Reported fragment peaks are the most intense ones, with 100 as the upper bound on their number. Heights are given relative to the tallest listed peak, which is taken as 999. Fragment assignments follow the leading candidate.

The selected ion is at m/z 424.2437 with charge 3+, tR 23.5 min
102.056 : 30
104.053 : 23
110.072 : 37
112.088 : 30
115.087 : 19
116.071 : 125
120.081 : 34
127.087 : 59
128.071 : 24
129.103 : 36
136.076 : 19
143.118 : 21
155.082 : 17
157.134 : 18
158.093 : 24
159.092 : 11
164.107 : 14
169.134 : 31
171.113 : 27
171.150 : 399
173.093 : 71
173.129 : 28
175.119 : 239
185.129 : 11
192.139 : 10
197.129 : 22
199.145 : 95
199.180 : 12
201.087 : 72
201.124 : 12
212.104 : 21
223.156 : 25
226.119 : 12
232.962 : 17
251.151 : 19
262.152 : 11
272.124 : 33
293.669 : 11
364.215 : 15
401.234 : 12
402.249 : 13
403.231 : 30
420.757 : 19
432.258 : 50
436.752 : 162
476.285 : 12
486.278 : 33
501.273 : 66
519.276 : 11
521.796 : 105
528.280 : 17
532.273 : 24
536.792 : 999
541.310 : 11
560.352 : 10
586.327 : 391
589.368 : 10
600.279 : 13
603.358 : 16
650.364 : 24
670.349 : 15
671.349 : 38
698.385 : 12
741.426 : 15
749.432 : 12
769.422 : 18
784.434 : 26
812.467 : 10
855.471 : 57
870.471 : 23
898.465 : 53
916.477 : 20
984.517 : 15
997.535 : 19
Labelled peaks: imm E 102.056, imm R-NH3 112.088, internal VA-CO 143.118, internal AL-CO 157.134, y1-NH3 158.093, internal VA 171.113, a2 171.150, internal AE-CO 173.093, y1 175.119, internal AL 185.129, b2 199.145, internal AE 201.087, internal AEA 272.124, y6^2 401.234, y3 403.231, y7^2 436.752, y8^2 501.273, y9-NH3^2 528.280, y4 532.273, y9^2 536.792, y10^2 586.327, y5-NH3 671.349, y6-NH3 784.434, y7-NH3 855.471, y8-NH3 984.517
Candidate sequences:
#1 VVAEALREVER, 99%
Mods: none
Monoisotopic mass: 1269.7041 Da
Precursor mass error: +4.1 ppm
Bonds covered: 8 of 10
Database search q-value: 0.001
Species: Candidatus Nitrospira
Precursor neutral mass: 1269.709 Da
Residues whose order the peaks leave open: L6-R7, V9-E10

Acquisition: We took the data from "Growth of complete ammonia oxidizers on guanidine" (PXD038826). The sample under study is from Candidatus Nitrospira inopinata. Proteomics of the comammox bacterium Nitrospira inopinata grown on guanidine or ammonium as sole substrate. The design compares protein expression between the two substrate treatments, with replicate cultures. Peptides were produced with trypsin as the protease. Instrument used: Q Exactive HF. Fragmentation used: HCD.